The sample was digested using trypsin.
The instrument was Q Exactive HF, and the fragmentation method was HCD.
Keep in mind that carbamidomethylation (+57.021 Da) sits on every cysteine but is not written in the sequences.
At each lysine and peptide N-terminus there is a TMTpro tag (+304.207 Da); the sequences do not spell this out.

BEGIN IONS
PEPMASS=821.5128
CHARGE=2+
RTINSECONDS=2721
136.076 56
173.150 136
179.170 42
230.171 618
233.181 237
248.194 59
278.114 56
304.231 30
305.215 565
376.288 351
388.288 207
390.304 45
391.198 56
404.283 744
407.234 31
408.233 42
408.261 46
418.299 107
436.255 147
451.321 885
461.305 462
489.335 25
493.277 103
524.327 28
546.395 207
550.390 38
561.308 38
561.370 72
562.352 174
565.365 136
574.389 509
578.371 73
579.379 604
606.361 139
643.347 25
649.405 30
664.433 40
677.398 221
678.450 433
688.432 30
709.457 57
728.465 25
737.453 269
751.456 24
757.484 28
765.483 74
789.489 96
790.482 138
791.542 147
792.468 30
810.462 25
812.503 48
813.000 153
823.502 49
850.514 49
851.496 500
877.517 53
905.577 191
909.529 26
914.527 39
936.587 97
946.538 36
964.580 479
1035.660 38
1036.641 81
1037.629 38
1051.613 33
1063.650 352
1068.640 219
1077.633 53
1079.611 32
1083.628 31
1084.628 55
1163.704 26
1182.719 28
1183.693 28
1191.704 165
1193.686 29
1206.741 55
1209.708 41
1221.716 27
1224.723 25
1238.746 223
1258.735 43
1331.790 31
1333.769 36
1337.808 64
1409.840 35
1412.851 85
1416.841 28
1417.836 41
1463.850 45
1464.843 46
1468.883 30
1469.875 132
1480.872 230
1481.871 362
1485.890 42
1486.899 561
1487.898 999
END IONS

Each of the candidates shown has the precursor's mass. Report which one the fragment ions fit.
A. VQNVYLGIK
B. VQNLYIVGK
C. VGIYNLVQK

Best fit: C

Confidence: 99%
Labelled peaks: imm. Y (136.08) | int YN (278.11) | whole tag (305.22) | a1 (376.29) | int IYN (391.20) | b1 (404.28) | y1 (451.32) | b2 (461.31) | a3 (546.40) | y2-H2O (561.37) | y2-NH3 (562.35) | b3 (574.39) | y2 (579.38) | y3 (678.45) | a4 (709.46) | b4 (737.45) | precursor-H2O++ (812.50) | precursor-NH3++ (813.00) | a5 (823.50) | b5 (851.50) | y5 (905.58) | a6 (936.59) | b6 (964.58) | a7 (1035.66) | y6-NH3 (1051.61) | b7 (1063.65) | y6 (1068.64) | b8 (1191.70) | y8-NH3 (1221.72) | y8 (1238.75)